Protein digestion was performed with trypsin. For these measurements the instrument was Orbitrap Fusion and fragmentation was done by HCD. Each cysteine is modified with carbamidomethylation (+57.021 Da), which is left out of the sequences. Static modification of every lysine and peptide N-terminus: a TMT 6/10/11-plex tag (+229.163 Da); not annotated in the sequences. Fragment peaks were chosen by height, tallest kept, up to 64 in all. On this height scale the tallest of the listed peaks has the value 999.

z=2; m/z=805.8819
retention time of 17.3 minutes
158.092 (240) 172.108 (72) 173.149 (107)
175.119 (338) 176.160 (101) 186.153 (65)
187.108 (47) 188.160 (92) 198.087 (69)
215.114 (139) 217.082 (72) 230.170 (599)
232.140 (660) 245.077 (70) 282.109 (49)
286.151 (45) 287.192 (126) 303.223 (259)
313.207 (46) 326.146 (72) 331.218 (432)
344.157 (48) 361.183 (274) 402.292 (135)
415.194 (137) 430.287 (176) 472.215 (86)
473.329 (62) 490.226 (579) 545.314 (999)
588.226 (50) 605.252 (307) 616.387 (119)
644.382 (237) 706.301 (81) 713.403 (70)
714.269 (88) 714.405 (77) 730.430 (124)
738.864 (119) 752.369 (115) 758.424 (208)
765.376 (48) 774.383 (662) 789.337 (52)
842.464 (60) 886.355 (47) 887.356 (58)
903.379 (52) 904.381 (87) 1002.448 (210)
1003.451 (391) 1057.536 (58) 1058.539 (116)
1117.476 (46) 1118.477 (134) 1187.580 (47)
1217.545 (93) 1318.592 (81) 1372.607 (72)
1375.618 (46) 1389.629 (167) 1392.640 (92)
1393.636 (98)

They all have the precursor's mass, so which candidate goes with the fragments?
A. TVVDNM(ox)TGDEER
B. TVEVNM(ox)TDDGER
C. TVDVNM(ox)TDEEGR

C. The counts of b and y ions that match are 7 for A, 4 for B and 11 for C.

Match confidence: 99%
Marked peaks:
b3: 545.314
y2: 232.140
whole tag: 230.170
y4: 490.226
b1: 331.218
y1: 175.119
y5: 605.252
y3: 361.183
a1: 303.223
y1-NH3: 158.092
b4: 644.382
y9-CH4SO: 1002.448
b5: 758.424
b2: 430.287
y2-NH3: 215.114
a2: 402.292
a5: 730.430
a4: 616.387
y4-H2O: 472.215
y6: 706.301
int(TD): 217.082
int(DE): 245.077
b8-CH4SO: 1057.536
y8-CH4SO: 903.379
y7-CH4SO: 789.337
y5-NH3: 588.226
y3-NH3: 344.157
y10-CH4SO: 1117.476